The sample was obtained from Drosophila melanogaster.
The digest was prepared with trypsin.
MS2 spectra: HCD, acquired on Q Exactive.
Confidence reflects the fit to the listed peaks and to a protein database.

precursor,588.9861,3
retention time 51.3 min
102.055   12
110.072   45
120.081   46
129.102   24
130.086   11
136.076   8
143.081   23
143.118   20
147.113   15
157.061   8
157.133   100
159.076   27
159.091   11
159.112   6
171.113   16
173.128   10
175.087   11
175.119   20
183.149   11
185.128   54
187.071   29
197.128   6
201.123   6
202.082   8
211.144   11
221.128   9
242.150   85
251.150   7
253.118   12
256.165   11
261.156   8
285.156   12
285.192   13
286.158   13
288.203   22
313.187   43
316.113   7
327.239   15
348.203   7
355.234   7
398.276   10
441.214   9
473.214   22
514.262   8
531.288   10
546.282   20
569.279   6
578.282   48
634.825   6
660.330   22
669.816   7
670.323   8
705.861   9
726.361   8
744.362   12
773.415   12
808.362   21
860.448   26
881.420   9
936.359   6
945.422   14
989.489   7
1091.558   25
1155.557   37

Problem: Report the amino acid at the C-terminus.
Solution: Residue: lysine (K).

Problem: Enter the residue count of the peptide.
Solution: It contains 17 residues.

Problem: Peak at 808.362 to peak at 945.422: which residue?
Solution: The difference is 137.060, which corresponds to histidine (H), residue mass 137.059.

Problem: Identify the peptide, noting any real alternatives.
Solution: ALGLAAIPLHGQM[+15.9949]SQNK
Certainty: confident
Other contenders: -

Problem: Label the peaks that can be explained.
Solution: 110.072 [imm. H]; 129.102 [y1-H2O]; 130.086 [y1-NH3]; 143.081 [internal AA]; 143.118 [internal LG-CO]; 147.113 [y1]; 157.133 [a2]; 171.113 [internal LG]; 183.149 [internal IP-CO]; 185.128 [b2]; 211.144 [internal IP]; 242.150 [b3]; 251.150 [internal LH]; 256.165 [internal LAA]; 261.156 [y2]; 313.187 [internal GLAA]; 327.239 [a4]; 348.203 [internal PLH]; 355.234 [b4]; 441.214 [y8-CH4SO^2+]; 473.214 [y8^2+]; 546.282 [y10-CH4SO^2+]; 569.279 [y10-H2O^2+]; 578.282 [y10^2+]; 634.825 [y11^2+]; 705.861 [y13^2+]; 744.362 [y7-CH4SO]; 808.362 [y7]; 881.420 [y8-CH4SO]; 945.422 [y8]; 1091.558 [y10-CH4SO]; 1155.557 [y10]

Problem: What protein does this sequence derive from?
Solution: ATP-dependent RNA helicase DDX47 (pths, Q9VIF6), residues 322 to 338.

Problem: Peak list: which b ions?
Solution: b2, b3 and b4.